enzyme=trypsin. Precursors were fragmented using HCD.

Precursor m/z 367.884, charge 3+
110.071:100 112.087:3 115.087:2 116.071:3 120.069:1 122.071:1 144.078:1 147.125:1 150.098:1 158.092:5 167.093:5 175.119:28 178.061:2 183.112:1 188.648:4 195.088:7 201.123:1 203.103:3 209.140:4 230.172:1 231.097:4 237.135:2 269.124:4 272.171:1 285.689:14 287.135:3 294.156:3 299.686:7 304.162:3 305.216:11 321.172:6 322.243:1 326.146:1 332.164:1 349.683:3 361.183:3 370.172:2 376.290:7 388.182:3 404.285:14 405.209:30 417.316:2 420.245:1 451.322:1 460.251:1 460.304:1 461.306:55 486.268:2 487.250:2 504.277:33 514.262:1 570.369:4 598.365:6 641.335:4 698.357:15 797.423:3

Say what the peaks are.
110.071  H immonium
461.306  b2
504.277  y4
405.209  y3
175.119  y1
698.357  y6
404.285  b1
305.216  whole tag
299.686  b3^2
376.290  a1
195.088  GH internal
598.365  b3
321.172  y5^2
158.092  y1-17
167.093  GH-28 internal
641.335  y5
231.097  TE internal
570.369  a3
209.140  HV-28 internal
388.182  y3-17
203.103  TE-28 internal
287.135  y2-17
304.162  y2
112.087  R-17 immonium
294.156  GHV internal
349.683  y6^2
486.268  y4-18
487.250  y4-17
237.135  HV internal
201.123  VT internal
183.112  VT-18 internal

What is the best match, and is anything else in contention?
[TMTpro]-VGHVTER (high, 99%)

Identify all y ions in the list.
y1, y2, y3, y4, y5 and y6.